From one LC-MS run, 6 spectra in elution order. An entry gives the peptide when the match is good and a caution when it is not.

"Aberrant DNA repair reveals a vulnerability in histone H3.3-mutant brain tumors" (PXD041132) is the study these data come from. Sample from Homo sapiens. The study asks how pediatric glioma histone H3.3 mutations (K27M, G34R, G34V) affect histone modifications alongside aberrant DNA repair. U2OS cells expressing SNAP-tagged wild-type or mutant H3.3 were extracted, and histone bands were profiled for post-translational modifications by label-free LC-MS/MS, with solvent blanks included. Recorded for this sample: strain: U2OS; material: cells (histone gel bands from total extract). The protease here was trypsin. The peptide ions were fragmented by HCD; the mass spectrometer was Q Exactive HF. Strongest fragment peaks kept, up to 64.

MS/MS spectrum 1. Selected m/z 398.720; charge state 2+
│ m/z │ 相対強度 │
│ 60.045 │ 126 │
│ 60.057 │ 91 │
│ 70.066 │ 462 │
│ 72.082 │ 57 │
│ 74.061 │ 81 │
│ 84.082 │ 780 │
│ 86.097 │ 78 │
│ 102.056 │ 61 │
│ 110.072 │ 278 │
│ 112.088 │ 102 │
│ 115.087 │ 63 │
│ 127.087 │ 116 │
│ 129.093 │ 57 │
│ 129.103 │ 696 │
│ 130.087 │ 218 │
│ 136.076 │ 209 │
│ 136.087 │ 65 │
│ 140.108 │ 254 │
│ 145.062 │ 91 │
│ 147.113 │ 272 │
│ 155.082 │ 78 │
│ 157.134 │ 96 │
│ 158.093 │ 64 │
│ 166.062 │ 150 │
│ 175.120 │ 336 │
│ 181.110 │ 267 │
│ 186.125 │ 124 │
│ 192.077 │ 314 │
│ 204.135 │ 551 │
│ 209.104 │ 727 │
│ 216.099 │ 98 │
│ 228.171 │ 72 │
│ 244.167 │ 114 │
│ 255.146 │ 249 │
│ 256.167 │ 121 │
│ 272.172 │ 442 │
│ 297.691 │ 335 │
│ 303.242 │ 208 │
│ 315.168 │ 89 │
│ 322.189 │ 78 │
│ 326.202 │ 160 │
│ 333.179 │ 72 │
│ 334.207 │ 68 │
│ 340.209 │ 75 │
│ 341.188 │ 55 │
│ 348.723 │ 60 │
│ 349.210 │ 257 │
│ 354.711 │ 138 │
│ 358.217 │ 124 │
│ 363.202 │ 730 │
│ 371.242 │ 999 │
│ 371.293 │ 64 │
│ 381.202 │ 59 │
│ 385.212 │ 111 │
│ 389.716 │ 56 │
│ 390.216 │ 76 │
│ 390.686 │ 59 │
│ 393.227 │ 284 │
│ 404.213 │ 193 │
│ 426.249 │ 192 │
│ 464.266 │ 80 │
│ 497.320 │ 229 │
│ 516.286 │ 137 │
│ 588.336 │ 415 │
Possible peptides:
#1 AHK(prop)AEGK (90%)
Marked peaks: 147.113 -> y1; 204.135 -> y2; 333.179 -> y3; 404.213 -> y4; 588.336 -> y5; 363.202 -> y6^2; 209.104 -> b2; 393.227 -> b3; 464.266 -> b4; 129.103 -> y1-H2O; 130.087 -> y1-NH3; 186.125 -> y2-H2O; 315.168 -> y3-H2O; 181.110 -> a2; 389.716 -> precursor-H2O^2; 385.212 -> int(K(prop)AE); 84.082 -> immonium K-NH3; 102.056 -> immonium E; 110.072 -> immonium H

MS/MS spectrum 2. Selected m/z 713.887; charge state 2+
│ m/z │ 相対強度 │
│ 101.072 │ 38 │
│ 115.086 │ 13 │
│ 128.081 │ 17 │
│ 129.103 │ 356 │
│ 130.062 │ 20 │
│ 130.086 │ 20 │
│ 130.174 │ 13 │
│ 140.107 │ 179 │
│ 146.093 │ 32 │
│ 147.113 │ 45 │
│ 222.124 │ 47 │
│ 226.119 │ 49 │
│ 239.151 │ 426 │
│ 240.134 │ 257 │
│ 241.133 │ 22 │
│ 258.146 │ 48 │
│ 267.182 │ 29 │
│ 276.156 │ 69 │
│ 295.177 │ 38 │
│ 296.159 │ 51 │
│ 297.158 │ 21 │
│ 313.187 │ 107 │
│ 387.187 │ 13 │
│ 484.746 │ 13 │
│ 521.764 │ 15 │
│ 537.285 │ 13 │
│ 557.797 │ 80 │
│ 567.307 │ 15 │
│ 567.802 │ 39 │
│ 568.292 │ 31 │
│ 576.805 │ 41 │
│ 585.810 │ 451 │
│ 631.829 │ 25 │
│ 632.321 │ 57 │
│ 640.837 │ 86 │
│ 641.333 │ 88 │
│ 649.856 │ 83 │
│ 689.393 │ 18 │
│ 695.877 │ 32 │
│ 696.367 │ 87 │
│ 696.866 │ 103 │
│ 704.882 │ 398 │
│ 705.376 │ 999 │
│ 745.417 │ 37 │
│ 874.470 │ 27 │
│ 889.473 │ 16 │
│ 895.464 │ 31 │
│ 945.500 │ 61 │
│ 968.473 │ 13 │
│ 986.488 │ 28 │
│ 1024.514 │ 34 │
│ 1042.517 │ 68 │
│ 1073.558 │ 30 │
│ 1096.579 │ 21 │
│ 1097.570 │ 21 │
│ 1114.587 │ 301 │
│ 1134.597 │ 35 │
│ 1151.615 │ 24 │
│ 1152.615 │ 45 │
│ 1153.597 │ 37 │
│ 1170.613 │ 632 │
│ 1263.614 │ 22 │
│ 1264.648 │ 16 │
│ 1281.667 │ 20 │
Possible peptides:
#1 QKPQAERK(prop)EEK (85%)
Marked peaks: 147.113 -> y1; 276.156 -> y2; 745.417 -> y5; 874.470 -> y6; 945.500 -> y7; 1073.558 -> y8; 537.285 -> y8^2; 1170.613 -> y9; 585.810 -> y9^2; 649.856 -> y10^2; 1151.615 -> b9; 640.837 -> b10^2; 129.103 -> y1-H2O; 130.086 -> y1-NH3; 258.146 -> y2-H2O; 387.187 -> y3-H2O; 1152.615 -> y9-H2O; 1153.597 -> y9-NH3; 576.805 -> y9-H2O^2; 1281.667 -> y10-NH3; 239.151 -> b2-H2O; 240.134 -> b2-NH3; 1134.597 -> b9-NH3; 567.307 -> b9-H2O^2; 567.802 -> b9-NH3^2; 631.829 -> b10-H2O^2; 632.321 -> b10-NH3^2; 101.072 -> a1; 704.882 -> precursor-H2O^2; 705.376 -> precursor-NH3^2; 226.119 -> int(PQ); 297.158 -> int(PQA); 641.333 -> b10^2 iso1

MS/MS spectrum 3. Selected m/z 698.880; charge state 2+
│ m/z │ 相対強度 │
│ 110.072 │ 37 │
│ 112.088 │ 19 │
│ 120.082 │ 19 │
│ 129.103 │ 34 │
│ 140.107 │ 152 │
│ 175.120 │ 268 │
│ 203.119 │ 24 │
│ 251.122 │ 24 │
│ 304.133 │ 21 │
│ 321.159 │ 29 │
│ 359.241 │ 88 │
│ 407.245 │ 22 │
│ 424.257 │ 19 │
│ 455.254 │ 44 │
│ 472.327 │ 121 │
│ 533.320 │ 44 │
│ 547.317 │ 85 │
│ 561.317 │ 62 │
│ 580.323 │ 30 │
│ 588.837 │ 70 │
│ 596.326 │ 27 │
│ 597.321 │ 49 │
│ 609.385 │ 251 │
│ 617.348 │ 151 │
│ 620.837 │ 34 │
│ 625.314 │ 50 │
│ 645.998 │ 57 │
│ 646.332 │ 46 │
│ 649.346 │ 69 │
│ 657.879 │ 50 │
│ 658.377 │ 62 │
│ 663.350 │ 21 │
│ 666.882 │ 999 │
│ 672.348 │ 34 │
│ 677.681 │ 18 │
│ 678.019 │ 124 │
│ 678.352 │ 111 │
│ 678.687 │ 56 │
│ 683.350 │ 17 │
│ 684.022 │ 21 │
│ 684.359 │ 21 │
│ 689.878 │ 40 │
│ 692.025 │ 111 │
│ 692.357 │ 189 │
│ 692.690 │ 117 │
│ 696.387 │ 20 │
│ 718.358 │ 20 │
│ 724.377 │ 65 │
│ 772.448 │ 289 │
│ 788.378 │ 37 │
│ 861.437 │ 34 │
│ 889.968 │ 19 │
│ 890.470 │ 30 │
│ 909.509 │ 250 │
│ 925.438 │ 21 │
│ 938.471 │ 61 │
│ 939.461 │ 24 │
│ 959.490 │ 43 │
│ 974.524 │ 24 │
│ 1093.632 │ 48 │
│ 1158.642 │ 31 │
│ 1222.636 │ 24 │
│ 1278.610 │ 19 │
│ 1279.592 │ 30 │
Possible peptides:
#1 VGM(ox)K(prop)HYHLK(prop)R (90%)
Marked peaks: 175.120 -> y1; 359.241 -> y2; 472.327 -> y3; 609.385 -> y4; 772.448 -> y5; 909.509 -> y6; 455.254 -> y6^2; 1093.632 -> y7; 547.317 -> y7^2; 620.837 -> y8^2; 649.346 -> y9^2; 304.133 -> b3; 625.314 -> b5; 788.378 -> b6; 925.438 -> b7; 1222.636 -> b9; 588.837 -> y8-CH4SO^2; 617.348 -> y9-CH4SO^2; 424.257 -> b4-CH4SO; 561.317 -> b5-CH4SO; 724.377 -> b6-CH4SO; 861.437 -> b7-CH4SO; 974.524 -> b8-CH4SO; 1158.642 -> b9-CH4SO; 129.103 -> a2; 597.321 -> a5; 666.882 -> precursor-CH4SO^2; 689.878 -> precursor-H2O^2; 110.072 -> immonium H; 112.088 -> immonium R-NH3

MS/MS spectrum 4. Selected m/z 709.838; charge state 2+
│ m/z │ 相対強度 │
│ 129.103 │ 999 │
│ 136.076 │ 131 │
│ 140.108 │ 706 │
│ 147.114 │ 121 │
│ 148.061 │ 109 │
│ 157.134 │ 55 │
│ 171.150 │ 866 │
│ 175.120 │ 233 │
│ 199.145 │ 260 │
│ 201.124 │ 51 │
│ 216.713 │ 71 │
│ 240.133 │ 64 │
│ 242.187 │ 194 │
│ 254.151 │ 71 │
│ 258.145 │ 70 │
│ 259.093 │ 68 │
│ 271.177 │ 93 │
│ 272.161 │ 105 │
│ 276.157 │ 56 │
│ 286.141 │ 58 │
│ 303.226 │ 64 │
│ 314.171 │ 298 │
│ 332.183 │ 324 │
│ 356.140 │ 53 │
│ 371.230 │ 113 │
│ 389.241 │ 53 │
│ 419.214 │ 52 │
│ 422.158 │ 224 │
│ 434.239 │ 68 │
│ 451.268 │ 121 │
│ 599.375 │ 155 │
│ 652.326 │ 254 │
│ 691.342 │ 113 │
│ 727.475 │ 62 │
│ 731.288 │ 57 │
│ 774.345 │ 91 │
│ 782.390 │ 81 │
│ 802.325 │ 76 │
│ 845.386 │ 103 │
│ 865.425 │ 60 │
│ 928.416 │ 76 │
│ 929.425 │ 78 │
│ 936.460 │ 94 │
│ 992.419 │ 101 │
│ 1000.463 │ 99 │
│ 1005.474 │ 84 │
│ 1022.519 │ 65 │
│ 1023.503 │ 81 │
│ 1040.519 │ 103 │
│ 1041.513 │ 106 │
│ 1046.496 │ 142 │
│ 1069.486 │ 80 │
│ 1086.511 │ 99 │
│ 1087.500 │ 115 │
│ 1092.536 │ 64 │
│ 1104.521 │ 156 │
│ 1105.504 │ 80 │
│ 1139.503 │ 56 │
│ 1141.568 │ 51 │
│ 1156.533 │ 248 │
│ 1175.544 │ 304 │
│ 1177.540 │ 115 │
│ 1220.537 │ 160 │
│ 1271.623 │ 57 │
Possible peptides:
#1 VVDLM(ox)AHMASK(lac)E (40%)
Marked peaks: 148.061 -> y1; 774.345 -> y6; 845.386 -> y7; 992.419 -> y8; 1105.504 -> y9; 1220.537 -> y10; 199.145 -> b2; 314.171 -> b3; 782.390 -> b7; 1271.623 -> b11; 928.416 -> y8-CH4SO; 1041.513 -> y9-CH4SO; 1087.500 -> y9-H2O; 1156.533 -> y10-CH4SO; 171.150 -> a2; 356.140 -> int(M(ox)AH); 929.425 -> y8-CH4SO iso1

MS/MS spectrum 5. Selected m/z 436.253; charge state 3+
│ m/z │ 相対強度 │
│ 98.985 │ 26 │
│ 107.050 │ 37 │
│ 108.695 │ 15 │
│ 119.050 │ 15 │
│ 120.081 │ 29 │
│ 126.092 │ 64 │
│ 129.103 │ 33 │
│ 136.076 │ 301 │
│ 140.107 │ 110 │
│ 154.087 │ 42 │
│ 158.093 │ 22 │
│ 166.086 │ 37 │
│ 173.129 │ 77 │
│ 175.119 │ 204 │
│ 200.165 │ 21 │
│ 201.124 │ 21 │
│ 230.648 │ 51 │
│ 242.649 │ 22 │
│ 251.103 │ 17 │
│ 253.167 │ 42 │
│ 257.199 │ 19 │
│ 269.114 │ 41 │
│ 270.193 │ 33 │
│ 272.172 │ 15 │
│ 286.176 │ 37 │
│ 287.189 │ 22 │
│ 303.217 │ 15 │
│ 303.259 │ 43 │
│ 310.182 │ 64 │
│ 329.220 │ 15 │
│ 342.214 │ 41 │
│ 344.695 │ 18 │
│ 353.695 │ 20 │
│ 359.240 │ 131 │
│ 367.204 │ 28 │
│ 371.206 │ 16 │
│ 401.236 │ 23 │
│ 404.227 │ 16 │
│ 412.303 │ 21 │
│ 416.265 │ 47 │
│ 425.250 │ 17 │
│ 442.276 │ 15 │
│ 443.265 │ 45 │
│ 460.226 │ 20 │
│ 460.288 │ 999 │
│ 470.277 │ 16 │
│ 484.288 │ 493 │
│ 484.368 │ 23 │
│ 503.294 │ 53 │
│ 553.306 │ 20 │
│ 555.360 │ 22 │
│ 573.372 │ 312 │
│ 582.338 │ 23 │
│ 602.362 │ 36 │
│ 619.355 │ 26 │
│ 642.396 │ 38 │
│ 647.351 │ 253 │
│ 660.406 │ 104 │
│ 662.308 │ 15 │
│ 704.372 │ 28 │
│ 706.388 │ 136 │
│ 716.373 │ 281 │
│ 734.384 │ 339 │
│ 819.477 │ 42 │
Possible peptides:
#1 IRVDYSITK(prop)R (90%)
Marked peaks: 175.119 -> y1; 359.240 -> y2; 460.288 -> y3; 230.648 -> y3^2; 573.372 -> y4; 287.189 -> y4^2; 660.406 -> y5; 270.193 -> b2; 484.288 -> b4; 242.649 -> b4^2; 647.351 -> b5; 734.384 -> b6; 158.093 -> y1-NH3; 342.214 -> y2-NH3; 442.276 -> y3-H2O; 443.265 -> y3-NH3; 555.360 -> y4-H2O; 642.396 -> y5-H2O; 253.167 -> b2-NH3; 716.373 -> b6-H2O; 619.355 -> a5; 706.388 -> a6; 173.129 -> int(SI-CO); 201.124 -> int(SI); 251.103 -> int(YS); 286.176 -> int(TK(prop)); 371.206 -> int(RVD); 136.076 -> immonium Y

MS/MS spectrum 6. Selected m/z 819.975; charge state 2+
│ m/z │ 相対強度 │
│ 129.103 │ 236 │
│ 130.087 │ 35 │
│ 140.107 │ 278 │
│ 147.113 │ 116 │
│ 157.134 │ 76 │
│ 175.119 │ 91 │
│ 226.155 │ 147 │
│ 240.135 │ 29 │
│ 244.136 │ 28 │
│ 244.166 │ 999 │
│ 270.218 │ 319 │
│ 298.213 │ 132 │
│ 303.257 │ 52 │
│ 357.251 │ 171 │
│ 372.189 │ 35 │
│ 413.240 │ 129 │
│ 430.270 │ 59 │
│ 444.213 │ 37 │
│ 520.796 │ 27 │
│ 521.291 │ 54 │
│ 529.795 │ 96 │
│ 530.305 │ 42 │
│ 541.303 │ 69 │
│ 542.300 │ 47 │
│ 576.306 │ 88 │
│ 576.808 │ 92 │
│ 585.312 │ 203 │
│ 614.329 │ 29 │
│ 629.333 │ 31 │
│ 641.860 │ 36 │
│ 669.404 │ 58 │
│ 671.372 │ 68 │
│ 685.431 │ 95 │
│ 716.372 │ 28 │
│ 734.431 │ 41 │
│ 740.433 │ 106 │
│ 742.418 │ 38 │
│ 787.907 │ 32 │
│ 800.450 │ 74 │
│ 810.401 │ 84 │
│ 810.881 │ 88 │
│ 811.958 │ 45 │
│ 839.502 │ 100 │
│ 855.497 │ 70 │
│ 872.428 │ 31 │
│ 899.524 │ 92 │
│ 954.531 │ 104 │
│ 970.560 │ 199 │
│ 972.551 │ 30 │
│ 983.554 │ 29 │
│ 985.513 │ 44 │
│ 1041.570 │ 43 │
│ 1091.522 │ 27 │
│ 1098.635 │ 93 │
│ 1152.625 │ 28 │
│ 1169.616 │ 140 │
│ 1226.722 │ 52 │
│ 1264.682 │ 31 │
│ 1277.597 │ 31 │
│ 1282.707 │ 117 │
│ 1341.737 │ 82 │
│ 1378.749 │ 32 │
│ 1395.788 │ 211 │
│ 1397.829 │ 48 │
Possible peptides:
#1 K(prop)IDQKAVDSQILPK (80%)
Marked peaks: 147.113 -> y1; 244.166 -> y2; 357.251 -> y3; 685.431 -> y6; 800.450 -> y7; 899.524 -> y8; 970.560 -> y9; 1226.722 -> y11; 1341.737 -> y12; 671.372 -> y12^2; 298.213 -> b2; 413.240 -> b3; 541.303 -> b4; 669.404 -> b5; 740.433 -> b6; 839.502 -> b7; 954.531 -> b8; 1041.570 -> b9; 521.291 -> b9^2; 1169.616 -> b10; 585.312 -> b10^2; 1282.707 -> b11; 641.860 -> b11^2; 1395.788 -> b12; 129.103 -> y1-H2O; 130.087 -> y1-NH3; 226.155 -> y2-H2O; 576.306 -> b10-H2O^2; 576.808 -> b10-NH3^2; 1264.682 -> b11-H2O; 1378.749 -> b12-NH3; 157.134 -> a1; 270.218 -> a2; 372.189 -> int(DQK); 444.213 -> int(DSQI)